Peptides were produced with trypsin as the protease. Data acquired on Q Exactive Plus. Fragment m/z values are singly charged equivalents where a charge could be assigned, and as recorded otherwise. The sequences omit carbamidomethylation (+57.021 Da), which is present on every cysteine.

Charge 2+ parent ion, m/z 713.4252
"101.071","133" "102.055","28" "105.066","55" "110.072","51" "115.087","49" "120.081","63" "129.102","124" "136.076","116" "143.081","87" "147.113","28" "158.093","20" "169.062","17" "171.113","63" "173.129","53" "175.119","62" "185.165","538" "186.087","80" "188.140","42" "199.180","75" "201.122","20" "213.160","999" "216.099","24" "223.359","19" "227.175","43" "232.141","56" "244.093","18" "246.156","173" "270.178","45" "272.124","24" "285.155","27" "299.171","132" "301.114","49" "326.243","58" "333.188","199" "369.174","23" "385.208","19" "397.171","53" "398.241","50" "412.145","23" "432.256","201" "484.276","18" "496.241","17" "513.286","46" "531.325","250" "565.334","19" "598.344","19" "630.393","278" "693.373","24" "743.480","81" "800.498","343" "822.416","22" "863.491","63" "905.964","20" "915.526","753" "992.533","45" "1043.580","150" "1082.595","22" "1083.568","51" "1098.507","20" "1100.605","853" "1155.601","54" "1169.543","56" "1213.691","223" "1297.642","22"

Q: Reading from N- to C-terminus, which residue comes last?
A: R = arginine.

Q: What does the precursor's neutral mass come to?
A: 1424.836 Da, the result of (m/z minus 1.00728) times 2.

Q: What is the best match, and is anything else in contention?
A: VLIGQN(deam)GIVVVTGR
Certainty: very strong
Next best: none close

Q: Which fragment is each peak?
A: 175.119: y1 | 232.141: y2 | 333.188: y3 | 432.256: y4 | 531.325: y5 | 630.393: y6 | 743.480: y7 | 800.498: y8 | 915.526: y9 | 1043.580: y10 | 1100.605: y11 | 1213.691: y12 | 213.160: b2 | 326.243: b3 | 158.093: y1-NH3 | 513.286: y10-H2O^2 | 1082.595: y11-H2O | 598.344: y12-H2O^2 | 185.165: a2 | 171.113: int. IG | 173.129: int. VT-CO | 186.087: int. GQ | 199.180: int. LI-CO | 201.122: int. VT | 216.099: int. QN(deam)-CO | 227.175: int. LI | 244.093: int. QN(deam) | 299.171: int. IGQ | 301.114: int. GQN(deam) | 385.208: int. N(deam)GIV | 101.071: imm. Q

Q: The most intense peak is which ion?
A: m/z 213.160 is identified as b2, representing the first 2 residues (VL), charge 1+.

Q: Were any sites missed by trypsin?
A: No site was missed.